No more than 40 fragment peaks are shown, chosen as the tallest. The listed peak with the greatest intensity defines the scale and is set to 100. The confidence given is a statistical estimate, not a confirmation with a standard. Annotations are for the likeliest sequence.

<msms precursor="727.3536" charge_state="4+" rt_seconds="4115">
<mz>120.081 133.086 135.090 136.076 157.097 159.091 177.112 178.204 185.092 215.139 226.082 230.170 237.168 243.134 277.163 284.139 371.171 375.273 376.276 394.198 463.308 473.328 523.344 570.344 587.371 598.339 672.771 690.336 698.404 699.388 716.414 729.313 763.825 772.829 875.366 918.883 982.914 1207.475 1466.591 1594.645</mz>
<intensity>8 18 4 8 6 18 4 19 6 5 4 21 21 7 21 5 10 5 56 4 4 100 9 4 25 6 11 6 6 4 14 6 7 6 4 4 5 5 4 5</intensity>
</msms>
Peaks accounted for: 376.28 y1 +K(+229.16) | 473.33 y2 +P | 237.17 y2^2+ | 587.37 y3 +N | 716.41 y4 +E | 185.09 b2 +SP | 371.17 b3 +W | 1207.48 b10 | 672.77 b11^2+ +H | 729.31 b12^2+ +I | 772.83 b13^2+ +S | 918.88 b15^2+ +YE | 982.91 b17^2+ +AG | 570.34 y3-NH3 | 698.40 y4-H2O | 699.39 y4-NH3 | 763.83 b13-H2O^2+ | 157.10 a2 | 215.14 int LE-CO | 243.13 int LE | 284.14 int PW | 136.08 Imm-Y | 159.09 Imm-W | 230.17 whole tag
Candidate peptides: {"SPWSM(+15.99)DENLMHISYEAGILENPK(+229.16)": "low", "SPWSMDENLM(+15.99)HISYEAGILENPK(+229.16)": "low"}
The fragments leave the site open.
Species: Mus musculus

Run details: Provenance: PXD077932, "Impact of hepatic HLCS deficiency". Source species: Mus musculus. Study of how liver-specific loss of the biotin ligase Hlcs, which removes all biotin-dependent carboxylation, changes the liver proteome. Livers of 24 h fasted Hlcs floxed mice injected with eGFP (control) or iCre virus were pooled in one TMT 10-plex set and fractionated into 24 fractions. Proteolytic enzyme: trypsin. These are HCD spectra acquired on Orbitrap Fusion Lumos.